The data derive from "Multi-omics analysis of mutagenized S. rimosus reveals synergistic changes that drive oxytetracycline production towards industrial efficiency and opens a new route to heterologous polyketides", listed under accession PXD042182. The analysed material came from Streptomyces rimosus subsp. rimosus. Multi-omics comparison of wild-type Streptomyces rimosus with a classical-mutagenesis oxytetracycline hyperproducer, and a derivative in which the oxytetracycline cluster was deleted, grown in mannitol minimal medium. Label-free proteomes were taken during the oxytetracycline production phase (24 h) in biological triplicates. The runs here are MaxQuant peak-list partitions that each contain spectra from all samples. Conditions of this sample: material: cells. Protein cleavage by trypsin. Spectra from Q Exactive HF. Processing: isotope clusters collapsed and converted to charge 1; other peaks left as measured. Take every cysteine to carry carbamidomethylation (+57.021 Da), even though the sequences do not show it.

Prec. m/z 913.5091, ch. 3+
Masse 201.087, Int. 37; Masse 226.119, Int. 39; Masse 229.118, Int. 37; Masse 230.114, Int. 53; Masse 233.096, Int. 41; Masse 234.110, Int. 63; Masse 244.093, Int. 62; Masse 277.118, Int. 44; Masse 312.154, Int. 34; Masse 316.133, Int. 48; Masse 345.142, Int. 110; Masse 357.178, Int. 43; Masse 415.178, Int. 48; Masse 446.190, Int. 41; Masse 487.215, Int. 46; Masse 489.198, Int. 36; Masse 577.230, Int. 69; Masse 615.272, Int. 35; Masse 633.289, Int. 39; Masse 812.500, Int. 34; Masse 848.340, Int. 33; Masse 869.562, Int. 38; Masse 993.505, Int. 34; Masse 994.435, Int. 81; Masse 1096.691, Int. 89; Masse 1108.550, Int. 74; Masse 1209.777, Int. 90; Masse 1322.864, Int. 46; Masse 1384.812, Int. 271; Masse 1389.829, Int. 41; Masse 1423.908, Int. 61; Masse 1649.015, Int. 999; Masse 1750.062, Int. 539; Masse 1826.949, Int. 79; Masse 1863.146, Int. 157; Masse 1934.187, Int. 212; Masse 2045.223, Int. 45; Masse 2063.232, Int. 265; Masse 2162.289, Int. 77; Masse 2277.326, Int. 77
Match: MTTQDVEAITPQTLINIRPVVASIK
How sure: 99%
Modified residues: none; Chemical formula: C120H208N32O38S; From protein: DNA-directed RNA polymerase subunit beta (rpoB, A0ABY3Z409); Measured neutral mass: 2737.505 Da; Stretches of unproven order: M1-T2, T3-Q4, P11-Q12, N16-I17, R18-K25
Marked peaks:
* 1649.015 = y15+
* 1750.062 = y16+
* 2063.232 = y19+
* 1934.187 = y18+
* 1863.146 = y17+
* 345.142 = TQD internal
* 1209.777 = y11+
* 1096.691 = y10+
* 2162.289 = y20+
* 2277.326 = y21+
* 577.230 = b5+
* 244.093 = QD internal
* 1423.908 = y13+
* 230.114 = TQ internal
* 316.133 = b3-H2O+
* 1322.864 = y12+
* 2045.223 = y19-H2O+
* 233.096 = b2+
* 446.190 = TTQD internal
* 226.119 = PQ internal
* 869.562 = y8+
* 229.118 = VE internal
* 201.087 = EA internal